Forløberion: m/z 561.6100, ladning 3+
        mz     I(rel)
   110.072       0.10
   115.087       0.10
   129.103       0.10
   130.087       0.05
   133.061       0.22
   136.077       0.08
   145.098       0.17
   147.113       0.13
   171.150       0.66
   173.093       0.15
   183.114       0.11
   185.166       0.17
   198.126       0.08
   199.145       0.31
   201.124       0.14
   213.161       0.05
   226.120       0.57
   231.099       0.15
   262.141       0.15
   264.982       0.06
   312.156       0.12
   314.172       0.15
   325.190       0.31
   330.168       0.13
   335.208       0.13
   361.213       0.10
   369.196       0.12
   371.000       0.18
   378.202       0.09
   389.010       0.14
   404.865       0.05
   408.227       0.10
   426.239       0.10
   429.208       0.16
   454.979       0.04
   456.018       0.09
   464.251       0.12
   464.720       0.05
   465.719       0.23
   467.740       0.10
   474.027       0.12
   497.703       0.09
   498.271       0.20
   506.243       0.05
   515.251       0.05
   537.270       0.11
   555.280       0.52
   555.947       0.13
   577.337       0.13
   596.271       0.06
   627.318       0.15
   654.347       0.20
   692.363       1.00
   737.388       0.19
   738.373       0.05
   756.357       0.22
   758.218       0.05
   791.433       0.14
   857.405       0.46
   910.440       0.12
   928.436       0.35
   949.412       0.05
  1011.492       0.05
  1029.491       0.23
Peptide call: PQVTEVTATEEHVDK (confidence 90%)
Modifications: none
Formula: C71H115N19O28
Theoretical neutral mass: 1681.8159 Da
Backbone bonds with an ion: 13 of 14
Protein: Centrosomal protein of 162 kDa (CEP162, Q5TB80)
Location: 428-442
Protein's organism: Homo sapiens
Measured neutral mass: 1681.808 Da
Stretches of unproven order: P1-Q2
Fragment assignments:
* 110.07 = imm(H)
* 129.10 = y1-H2O
* 130.09 = y1-NH3
* 145.10 = int(TA-CO)
* 147.11 = y1
* 173.09 = int(TA)
* 183.11 = int(VT-H2O)
* 198.13 = a2
* 201.12 = int(VT)
* 226.12 = b2
* 231.10 = int(TE)
* 262.14 = y2
* 312.16 = int(VTE-H2O)
* 325.19 = b3
* 330.17 = int(VTE)
* 361.21 = y3
* 408.23 = b4-H2O
* 426.24 = b4
* 429.21 = y7(2+)
* 464.72 = y8(2+)
* 498.27 = y4
* 506.24 = y9-H2O(2+)
* 515.25 = y9(2+)
* 537.27 = b5-H2O
* 555.28 = b5
* 555.95 = p-NH3(3+)
* 627.32 = y5
* 654.35 = b6
* 737.39 = b7-H2O
* 738.37 = b7-NH3
* 756.36 = y6
* 857.41 = y7
* 928.44 = y8
* 1011.49 = y9-H2O
* 1029.49 = y9

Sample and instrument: The origin of the sample is Homo sapiens. Fragmentation by HCD.